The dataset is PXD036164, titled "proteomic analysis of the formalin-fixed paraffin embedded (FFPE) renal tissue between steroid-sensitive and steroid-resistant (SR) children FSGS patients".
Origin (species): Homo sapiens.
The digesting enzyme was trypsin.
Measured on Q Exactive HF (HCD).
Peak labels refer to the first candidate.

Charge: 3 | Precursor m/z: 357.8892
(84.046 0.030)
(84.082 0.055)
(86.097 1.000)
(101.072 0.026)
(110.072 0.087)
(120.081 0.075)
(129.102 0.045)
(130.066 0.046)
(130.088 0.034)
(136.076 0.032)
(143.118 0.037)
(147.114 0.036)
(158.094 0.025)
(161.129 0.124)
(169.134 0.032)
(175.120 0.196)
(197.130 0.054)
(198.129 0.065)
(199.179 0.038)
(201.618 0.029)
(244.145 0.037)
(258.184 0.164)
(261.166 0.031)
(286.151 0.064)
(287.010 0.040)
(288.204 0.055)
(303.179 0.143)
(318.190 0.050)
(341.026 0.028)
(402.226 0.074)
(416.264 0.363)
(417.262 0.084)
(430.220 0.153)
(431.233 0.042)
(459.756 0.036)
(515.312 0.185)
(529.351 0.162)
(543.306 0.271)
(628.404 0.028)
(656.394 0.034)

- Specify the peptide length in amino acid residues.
  Length: 8 residues.

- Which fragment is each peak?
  {"y1": 175.120, "y2": 303.179, "y3": 416.264, "y4": 529.351, "b2": 244.145, "b3": 430.220, "b4": 543.306, "b5": 656.394, "y1-NH3": 158.094, "y2-NH3": 286.151, "a3": 402.226, "a4": 515.312, "Q-NH3 immonium": 84.046, "L/I immonium": 86.097, "Q immonium": 101.072}

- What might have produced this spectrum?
  RSWLIIQR
Certainty: confident, 99%

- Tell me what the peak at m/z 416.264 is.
  For m/z 416.264, the assignment is y3: the last 3 residues (IQR), charge 1+.